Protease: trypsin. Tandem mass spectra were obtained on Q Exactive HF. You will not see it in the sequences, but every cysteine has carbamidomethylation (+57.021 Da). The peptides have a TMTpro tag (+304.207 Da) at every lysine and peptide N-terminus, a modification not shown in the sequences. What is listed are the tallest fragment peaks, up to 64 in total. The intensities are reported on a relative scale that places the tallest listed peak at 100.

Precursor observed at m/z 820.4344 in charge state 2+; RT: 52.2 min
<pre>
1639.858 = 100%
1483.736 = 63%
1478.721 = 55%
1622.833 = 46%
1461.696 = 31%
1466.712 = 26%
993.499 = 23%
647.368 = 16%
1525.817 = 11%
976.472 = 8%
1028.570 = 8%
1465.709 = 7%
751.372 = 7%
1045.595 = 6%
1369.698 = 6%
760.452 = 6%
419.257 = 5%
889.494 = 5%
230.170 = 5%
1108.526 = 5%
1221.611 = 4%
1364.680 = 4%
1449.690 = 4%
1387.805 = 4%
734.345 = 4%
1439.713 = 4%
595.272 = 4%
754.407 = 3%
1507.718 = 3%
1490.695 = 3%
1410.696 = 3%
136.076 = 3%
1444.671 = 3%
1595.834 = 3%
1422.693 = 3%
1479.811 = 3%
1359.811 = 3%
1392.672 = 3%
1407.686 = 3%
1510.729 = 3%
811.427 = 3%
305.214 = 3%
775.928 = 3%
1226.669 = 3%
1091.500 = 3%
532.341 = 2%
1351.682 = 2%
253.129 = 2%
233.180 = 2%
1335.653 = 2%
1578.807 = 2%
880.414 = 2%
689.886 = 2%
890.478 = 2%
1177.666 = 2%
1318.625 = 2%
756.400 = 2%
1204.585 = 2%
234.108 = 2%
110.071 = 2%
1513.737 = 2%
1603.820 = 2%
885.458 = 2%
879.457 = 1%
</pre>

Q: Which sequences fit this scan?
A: NLDIERPTYTN
Confidence: high, 99%

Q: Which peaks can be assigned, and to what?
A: 136.076 Y immonium | 234.108 y2 | 305.214 intact tag | 419.257 b1 | 532.341 b2 | 595.272 y5 | 647.368 b3 | 734.345 y6-17 | 751.372 y6 | 754.407 b10(2+) | 760.452 b4 | 811.427 parent-18(2+) | 880.414 y7 | 889.494 b5 | 976.472 y8-17 | 993.499 y8 | 1028.570 b6-17 | 1045.595 b6 | 1091.500 y9-17 | 1108.526 y9 | 1204.585 y10-17 | 1221.611 y10 | 1226.669 b8-17 | 1639.858 parent

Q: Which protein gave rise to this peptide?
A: Tubulin alpha-8 chain (Tuba8, Q6AY56), residues 216 to 226 (other genes whose proteins hold it: 8).

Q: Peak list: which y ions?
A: y2, y5, y6, y7, y8, y9 and y10.